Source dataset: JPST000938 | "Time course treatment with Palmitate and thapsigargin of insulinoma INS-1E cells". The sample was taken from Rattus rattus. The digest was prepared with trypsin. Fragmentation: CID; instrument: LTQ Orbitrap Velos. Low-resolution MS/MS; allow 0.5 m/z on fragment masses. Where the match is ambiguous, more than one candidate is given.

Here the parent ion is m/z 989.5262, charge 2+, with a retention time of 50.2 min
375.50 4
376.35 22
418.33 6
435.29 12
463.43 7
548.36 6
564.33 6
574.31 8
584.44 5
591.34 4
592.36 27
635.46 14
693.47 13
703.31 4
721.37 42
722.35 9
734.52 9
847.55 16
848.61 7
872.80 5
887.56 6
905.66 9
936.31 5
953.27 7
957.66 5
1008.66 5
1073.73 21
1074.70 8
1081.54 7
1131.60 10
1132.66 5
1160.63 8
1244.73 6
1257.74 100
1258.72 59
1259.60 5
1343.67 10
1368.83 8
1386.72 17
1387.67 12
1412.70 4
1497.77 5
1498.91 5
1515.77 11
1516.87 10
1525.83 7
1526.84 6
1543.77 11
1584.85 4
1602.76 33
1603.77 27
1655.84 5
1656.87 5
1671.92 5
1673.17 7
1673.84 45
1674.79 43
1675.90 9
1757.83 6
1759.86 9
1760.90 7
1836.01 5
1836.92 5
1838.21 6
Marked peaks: y4 at 548.36 | y5 +S at 635.46 | y6 +V at 734.52 | y7 +L at 847.55 | y9 +PE at 1073.73 | y10 +S at 1160.63 | y11 +P at 1257.74 | y12 +E at 1386.72 | y13 +E at 1515.77 | y14 +S at 1602.76 | b1 +[+304.2054]-A at 376.35 | b2 +S at 463.43 | b3 +E at 592.36 | b4 +E at 721.37 | b6 +PS at 905.66 | b8 +PE at 1131.60 | b9 +L at 1244.73 | b10 +V at 1343.67 | b12 +SL at 1543.77 | y3-NH3 at 418.33 | y12-H2O at 1368.83 | y13-H2O at 1497.77 | y14-H2O at 1584.85 | b3-H2O at 574.31 | b4-H2O at 703.31 | b6-H2O at 887.56 | b11-H2O at 1412.70 | b12-H2O at 1525.83 | a3 at 564.33 | a4 at 693.47 | y3 or a2 at 435.29 | b4 M+1 at 722.35 | y7 M+1 at 848.61 | y9 M+1 at 1074.70 | b8 M+1 at 1132.66 | y11 M+1 at 1258.72 | y12 M+1 at 1387.67 | y13-H2O M+1 at 1498.91 | y13 M+1 at 1516.87 | y14 M+1 at 1603.77
Possible peptides:
1. [+304.2054]-ASEEPSPELVSLPYR | 99%
Modified residues: an iTRAQ 8-plex tag on the N-terminus | Elemental formula: C81[13C]7H140N21[15N]O29 | Precursor mass error: +0.8 ppm | Share of listed intensity explained: 74% | Cleavages seen: 11 of 14 | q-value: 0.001 | Source protein: Chromatin assembly factor 1 subunit B (Chaf1b, F7F971) | Position in protein: 309-323 | Precursor neutral mass: 1977.038 Da | Order not shown by the fragments: P7-E8, P13-R15